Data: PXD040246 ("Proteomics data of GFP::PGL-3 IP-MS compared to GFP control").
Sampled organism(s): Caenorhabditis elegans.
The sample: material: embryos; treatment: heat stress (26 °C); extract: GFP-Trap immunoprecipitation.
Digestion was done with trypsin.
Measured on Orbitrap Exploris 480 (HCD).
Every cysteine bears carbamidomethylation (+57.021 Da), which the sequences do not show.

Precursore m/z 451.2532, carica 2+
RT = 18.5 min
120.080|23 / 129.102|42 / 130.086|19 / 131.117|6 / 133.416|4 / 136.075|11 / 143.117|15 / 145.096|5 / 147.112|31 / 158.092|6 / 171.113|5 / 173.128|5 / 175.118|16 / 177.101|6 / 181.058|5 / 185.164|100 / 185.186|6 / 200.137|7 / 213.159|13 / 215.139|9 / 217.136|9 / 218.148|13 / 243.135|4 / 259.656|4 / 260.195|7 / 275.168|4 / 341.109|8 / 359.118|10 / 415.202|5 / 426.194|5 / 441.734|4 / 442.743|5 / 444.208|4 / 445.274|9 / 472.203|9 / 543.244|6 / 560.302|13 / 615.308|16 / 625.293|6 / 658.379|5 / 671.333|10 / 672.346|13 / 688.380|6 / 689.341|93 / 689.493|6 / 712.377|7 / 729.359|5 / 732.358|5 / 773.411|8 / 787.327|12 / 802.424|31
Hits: {"VIEDNLAK": "confident"}
Modified residues: none; Calculated mass: 900.4916 Da; Share of listed intensity explained: 61%; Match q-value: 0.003; From protein: Myb-binding protein 1A-like protein (CELE_R02F2.7, Q21649); Position in protein: 263-270; Species: Caenorhabditis elegans; Neutral mass: 900.492 Da
Fragment matches: 129.102: y1-18, 130.086: y1-17, 147.112: y1, 185.164: a2, 200.137: y2-18, 213.159: b2, 218.148: y2, 341.109: EDN-18 internal, 359.118: EDN internal, 442.743: prec-17^2, 445.274: y4, 472.203: IEDN internal, 560.302: y5, 671.333: y6-18, 689.341: y6, 802.424: y7